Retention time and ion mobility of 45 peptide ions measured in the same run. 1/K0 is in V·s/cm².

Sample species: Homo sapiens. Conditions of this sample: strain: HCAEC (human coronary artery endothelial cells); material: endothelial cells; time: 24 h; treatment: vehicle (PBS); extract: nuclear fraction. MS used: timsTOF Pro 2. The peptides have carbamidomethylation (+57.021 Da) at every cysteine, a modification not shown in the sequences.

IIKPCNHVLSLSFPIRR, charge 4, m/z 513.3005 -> 1/K0 0.835, RT 28.9 min
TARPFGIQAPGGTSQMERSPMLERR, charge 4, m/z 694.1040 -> 1/K0 0.953, RT 24.4 min
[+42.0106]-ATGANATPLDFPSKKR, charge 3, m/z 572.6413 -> 1/K0 0.808, RT 20.5 min
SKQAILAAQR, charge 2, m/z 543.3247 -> 1/K0 0.886, RT 8.2 min
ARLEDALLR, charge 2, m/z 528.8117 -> 1/K0 0.882, RT 19.3 min
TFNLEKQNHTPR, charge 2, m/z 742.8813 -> 1/K0 1.031, RT 9.0 min
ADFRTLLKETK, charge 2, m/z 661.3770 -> 1/K0 0.979, RT 20.7 min
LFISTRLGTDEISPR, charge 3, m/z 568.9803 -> 1/K0 0.835, RT 31.9 min
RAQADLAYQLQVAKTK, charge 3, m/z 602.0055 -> 1/K0 0.897, RT 17.0 min
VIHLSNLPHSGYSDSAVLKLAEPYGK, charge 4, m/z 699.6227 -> 1/K0 0.992, RT 34.8 min
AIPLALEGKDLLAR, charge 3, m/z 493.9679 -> 1/K0 0.795, RT 36.2 min
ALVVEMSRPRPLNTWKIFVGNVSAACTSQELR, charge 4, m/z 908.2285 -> 1/K0 1.115, RT 42.4 min
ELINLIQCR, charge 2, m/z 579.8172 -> 1/K0 0.908, RT 32.5 min
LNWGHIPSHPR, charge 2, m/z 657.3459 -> 1/K0 0.962, RT 14.5 min
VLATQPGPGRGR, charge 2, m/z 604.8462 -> 1/K0 0.921, RT 7.9 min
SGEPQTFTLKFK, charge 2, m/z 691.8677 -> 1/K0 0.990, RT 24.2 min
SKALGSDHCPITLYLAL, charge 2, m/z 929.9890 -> 1/K0 1.125, RT 43.2 min
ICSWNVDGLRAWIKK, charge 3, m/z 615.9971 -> 1/K0 0.857, RT 35.6 min
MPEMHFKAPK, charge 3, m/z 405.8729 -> 1/K0 0.745, RT 14.3 min
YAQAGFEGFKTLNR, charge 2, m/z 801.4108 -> 1/K0 1.123, RT 23.2 min
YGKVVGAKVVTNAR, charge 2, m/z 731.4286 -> 1/K0 1.096, RT 9.2 min
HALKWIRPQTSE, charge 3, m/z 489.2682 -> 1/K0 0.793, RT 13.1 min
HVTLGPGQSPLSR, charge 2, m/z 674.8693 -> 1/K0 0.975, RT 16.4 min
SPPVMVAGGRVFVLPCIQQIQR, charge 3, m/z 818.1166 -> 1/K0 0.946, RT 44.5 min
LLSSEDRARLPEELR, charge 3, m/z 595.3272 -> 1/K0 0.893, RT 20.7 min
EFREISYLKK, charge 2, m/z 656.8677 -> 1/K0 0.965, RT 15.1 min
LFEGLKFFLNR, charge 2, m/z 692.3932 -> 1/K0 1.030, RT 45.5 min
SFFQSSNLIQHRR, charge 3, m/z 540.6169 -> 1/K0 0.807, RT 17.8 min
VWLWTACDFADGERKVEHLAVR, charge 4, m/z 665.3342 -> 1/K0 0.904, RT 41.3 min
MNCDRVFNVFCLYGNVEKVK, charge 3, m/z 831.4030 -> 1/K0 1.068, RT 40.6 min
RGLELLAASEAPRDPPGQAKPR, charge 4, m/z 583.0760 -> 1/K0 0.883, RT 19.3 min
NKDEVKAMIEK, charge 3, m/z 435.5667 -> 1/K0 0.770, RT 9.4 min
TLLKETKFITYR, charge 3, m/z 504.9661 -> 1/K0 0.805, RT 21.2 min
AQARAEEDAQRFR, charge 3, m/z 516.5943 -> 1/K0 0.830, RT 7.9 min
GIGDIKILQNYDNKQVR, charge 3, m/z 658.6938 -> 1/K0 0.934, RT 26.6 min
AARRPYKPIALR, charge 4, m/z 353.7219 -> 1/K0 0.708, RT 8.2 min
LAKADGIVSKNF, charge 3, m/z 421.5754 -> 1/K0 0.721, RT 17.0 min
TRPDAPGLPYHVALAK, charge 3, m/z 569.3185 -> 1/K0 0.907, RT 22.9 min
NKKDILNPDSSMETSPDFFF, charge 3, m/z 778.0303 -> 1/K0 0.878, RT 44.4 min
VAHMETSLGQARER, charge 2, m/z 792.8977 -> 1/K0 1.061, RT 9.1 min
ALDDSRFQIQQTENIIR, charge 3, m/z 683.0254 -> 1/K0 0.856, RT 32.2 min
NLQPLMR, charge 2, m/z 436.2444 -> 1/K0 0.790, RT 17.1 min
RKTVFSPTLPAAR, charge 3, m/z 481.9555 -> 1/K0 0.857, RT 16.0 min
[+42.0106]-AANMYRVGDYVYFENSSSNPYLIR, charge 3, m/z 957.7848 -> 1/K0 1.133, RT 47.1 min
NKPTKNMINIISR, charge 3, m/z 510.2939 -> 1/K0 0.809, RT 14.8 min